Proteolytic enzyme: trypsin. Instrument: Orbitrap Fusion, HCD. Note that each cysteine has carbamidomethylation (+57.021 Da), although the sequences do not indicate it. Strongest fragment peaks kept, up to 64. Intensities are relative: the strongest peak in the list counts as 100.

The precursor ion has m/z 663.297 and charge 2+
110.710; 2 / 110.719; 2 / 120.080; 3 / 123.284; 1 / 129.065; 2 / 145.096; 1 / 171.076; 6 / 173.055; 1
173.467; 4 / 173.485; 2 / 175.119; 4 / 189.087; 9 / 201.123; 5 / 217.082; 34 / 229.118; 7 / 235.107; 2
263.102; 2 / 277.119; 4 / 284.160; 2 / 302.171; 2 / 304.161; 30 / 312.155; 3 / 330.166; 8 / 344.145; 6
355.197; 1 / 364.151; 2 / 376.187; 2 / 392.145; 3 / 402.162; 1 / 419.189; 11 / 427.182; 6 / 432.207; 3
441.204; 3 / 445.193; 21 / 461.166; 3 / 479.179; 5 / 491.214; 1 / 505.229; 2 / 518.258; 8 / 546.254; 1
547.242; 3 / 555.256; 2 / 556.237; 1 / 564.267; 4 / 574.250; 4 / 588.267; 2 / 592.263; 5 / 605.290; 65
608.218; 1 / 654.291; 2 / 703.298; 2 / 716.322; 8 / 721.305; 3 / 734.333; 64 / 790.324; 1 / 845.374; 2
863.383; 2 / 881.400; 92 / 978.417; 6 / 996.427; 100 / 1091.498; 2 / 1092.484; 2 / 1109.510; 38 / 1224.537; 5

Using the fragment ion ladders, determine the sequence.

The precursor's neutral mass is 1324.579 Da, given m/z 663.297 and charge 2+.

y series, C-terminal residue first, counted from water plus a proton (19.018):
y1 175.119: +156.101 = R
y2 304.161: +129.042 = E
y3 419.189: +115.028 = D
y4 518.258: +99.069 = V
y5 605.290: +87.032 = S
y6 734.333: +129.043 = E
y7 881.400: +147.067 = F
y8 996.427: +115.027 = D
y9 1109.510: +113.083 = L/I
y10 1224.537: +115.027 = D
From the last y ion to the intact peptide (MH+): 101.05 = T

b ladder, read from the N-terminal end, beginning with a proton (1.007):
b2 217.082: +216.075 = tentatively D + T, or E + S, order unknown
b3 330.166: +113.084 = L/I
b4 445.193: +115.027 = D
b5 592.263: +147.070 = F
b6 721.305: +129.042 = E

TDLDFESVDER matches; calculated mass 1324.578 Da. The steps do not tell L from I, so the letters chosen there are not shown by the ladders.

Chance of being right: 99%
Fragment ions: 996.427 [y8], 881.400 [y7], 605.290 [y5], 734.333 [y6], 1109.510 [y9], 217.082 [b2], 304.161 [y2], 445.193 [b4], 419.189 [y3], 189.087 [a2], 518.258 [y4], 716.322 [y6-H2O], 330.166 [b3], 229.118 [DL internal], 427.182 [b4-H2O], 978.417 [y8-H2O], 344.145 [DLD internal], 592.263 [b5], 201.123 [DL-CO internal], 479.179 [DFES internal], 1224.537 [y10], 574.250 [b5-H2O], 564.267 [a5], 175.119 [y1], 277.119 [FE internal], 441.204 [y7 2+], 721.305 [b6], 392.145 [DFE internal], 312.155 [b3-H2O], 120.080 [imm. F], 1091.498 [y9-H2O], 863.383 [y7-H2O], 263.102 [DF internal], 364.151 [FES internal], 235.107 [DF-CO internal], 654.291 [precursor-H2O 2+], 555.256 [y9 2+], 703.298 [b6-H2O], 376.187 [LDF internal], 588.267 [y5-NH3], 505.229 [LDFE internal], 302.171 [a3], 1092.484 [y9-NH3], 546.254 [y9-H2O 2+], 402.162 [y3-NH3], 790.324 [b7-H2O], 491.214 [DLDF internal]